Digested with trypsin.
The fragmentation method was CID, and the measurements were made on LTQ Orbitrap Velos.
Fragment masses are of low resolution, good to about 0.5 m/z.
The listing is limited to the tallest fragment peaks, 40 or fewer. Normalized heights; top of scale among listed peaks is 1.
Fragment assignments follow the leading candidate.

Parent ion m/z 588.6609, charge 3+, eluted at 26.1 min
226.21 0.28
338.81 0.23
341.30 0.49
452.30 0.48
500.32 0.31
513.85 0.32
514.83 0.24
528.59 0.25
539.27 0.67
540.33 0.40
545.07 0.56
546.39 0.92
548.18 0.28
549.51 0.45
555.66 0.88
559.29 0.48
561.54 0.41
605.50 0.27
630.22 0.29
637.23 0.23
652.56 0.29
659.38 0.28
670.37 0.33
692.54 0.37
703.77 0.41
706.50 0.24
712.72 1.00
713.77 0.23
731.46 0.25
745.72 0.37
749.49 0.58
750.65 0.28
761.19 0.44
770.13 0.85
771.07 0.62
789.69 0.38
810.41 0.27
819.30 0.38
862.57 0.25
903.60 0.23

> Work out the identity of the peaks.
b2 (226.21); y3 (341.30); y14+++ (513.85); y15+++ (546.39); b5 (605.50); y6 (692.54); b13++ (712.72); y7-H2O (731.46); y7 (749.49); y7 iso1 (750.65); y14++ (770.13); b7 (789.69); y8 (862.57)

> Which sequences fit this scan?
KPHQNLAIIGHVDHGK
Match probability: 0.99

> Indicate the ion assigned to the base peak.
Identity of m/z 712.72: b13++ - the first 13 residues (KPHQNLAIIGHVD), charge 2+.